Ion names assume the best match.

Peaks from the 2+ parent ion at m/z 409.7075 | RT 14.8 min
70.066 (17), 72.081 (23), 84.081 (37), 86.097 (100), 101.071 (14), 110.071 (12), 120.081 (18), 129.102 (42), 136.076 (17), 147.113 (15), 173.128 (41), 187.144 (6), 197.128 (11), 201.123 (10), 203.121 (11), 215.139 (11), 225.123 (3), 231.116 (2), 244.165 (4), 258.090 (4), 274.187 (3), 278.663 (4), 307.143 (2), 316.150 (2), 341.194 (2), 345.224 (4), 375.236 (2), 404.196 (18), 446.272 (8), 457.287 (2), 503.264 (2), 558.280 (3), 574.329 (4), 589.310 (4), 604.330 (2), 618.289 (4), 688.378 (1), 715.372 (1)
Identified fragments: 147.113 = y1+ +K; 307.143 = y2+ +C[+57.0215]; 404.196 = y3+ +P; 503.264 = y4+ +V; 618.289 = y5+ +D; 201.123 = b2+ +TV; 316.150 = b3+ +D; 129.102 = y1-H2O+; 173.128 = a2+; 70.066 = Imm-P; 72.081 = Imm-V; 84.081 = Imm-K-NH3
Interpretation: TVDVPC[+57.0215]K [near certain]
Mods: carbamidomethylation on C6
Formula: C34H59N9O12S
Monoisotopic mass: 817.4004 Da
Matched intensity: 46%
Cleavages seen: 5 of 6
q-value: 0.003
Protein: Ig-like domain-containing protein (A0A452E2P1)
Protein positions: 158-164
Species: Capra hircus
Precursor neutral mass: 817.400 Da

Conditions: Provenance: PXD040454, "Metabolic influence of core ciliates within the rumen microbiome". The sample material stems from Capra hircus. Sample conditions: material: rumen fluid. For digestion, trypsin was used. Instrument for these spectra: Q Exactive HF.